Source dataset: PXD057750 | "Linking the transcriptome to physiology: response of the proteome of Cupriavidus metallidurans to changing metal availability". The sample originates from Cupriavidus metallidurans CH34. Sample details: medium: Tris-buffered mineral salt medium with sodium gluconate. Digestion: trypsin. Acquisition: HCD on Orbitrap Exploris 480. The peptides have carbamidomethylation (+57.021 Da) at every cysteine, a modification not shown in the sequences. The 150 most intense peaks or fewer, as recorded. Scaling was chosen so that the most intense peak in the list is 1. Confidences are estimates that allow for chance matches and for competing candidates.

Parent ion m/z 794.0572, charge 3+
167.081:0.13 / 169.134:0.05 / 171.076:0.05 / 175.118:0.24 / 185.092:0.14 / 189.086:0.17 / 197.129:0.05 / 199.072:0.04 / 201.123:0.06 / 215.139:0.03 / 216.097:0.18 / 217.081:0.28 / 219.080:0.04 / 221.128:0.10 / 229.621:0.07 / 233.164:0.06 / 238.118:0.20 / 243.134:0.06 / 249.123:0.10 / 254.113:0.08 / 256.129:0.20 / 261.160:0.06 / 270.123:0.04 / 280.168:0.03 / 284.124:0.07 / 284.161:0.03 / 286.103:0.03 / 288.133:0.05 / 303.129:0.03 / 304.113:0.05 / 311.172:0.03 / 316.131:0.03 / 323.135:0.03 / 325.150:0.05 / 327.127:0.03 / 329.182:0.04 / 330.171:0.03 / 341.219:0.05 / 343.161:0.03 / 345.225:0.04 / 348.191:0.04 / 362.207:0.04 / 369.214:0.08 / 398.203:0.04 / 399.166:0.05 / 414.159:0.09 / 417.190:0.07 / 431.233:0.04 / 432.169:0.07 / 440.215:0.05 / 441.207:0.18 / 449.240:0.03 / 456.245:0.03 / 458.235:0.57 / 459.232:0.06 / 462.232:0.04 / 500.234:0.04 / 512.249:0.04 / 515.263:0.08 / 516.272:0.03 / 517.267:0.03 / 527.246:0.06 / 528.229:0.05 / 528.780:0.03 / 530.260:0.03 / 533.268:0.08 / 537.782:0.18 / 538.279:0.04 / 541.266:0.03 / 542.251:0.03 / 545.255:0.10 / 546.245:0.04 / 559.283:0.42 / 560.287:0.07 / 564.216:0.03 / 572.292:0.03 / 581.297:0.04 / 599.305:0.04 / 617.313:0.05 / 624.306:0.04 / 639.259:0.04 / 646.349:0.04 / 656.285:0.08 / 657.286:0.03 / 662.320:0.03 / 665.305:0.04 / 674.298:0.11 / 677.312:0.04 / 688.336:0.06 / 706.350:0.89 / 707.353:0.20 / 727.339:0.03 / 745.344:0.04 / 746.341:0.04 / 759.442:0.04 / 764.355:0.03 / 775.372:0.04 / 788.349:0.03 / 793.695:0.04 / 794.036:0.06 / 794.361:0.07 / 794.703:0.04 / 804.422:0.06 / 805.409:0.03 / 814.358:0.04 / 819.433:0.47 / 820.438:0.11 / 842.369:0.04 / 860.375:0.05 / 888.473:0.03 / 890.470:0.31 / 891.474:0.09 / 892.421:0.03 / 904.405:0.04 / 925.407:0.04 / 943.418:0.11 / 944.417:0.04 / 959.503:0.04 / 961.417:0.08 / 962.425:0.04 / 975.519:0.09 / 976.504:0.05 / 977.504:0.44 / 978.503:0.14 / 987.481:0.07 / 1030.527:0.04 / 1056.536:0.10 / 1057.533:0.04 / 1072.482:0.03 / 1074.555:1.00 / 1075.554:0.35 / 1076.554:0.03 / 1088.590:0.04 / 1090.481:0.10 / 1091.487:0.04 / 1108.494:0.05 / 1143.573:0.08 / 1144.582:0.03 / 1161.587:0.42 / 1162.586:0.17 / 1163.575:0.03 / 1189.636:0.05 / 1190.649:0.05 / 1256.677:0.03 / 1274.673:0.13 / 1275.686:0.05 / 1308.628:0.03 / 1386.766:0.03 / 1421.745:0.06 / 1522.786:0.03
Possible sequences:
1) DMVM[+15.9949]AISACPVTISEILASAER | 55%
2) DM[+15.9949]VMAISACPVTISEILASAER | 35%
Organism: Cupriavidus metallidurans | Precursor neutral mass: 2379.150 Da
Ion assignments, taking the likeliest candidate:
m/z 175.118: y1
m/z 219.080: a2
m/z 462.232: y4
m/z 515.263: y5-18
m/z 533.268: y5
m/z 564.216: b5
m/z 646.349: y6
m/z 677.312: b6
m/z 759.442: y7
m/z 888.473: y8
m/z 975.519: y9
m/z 1088.590: y10
m/z 1189.636: y11
m/z 1190.649: y11 M+1
Likely co-fragmented peptide: SESQLEWTFLSPSALFTPGER [z=3] - b2 217.081, b3 304.113, b4 432.169, y4 458.235, b5 545.255, y5 559.283, b6 674.298, y6 706.350, y7 819.433, b7 860.375, y8 890.470, y9 977.504, y10 1074.555, b9 1108.494, y11 1161.587, y12 1274.673, y13 1421.745, y14 1522.786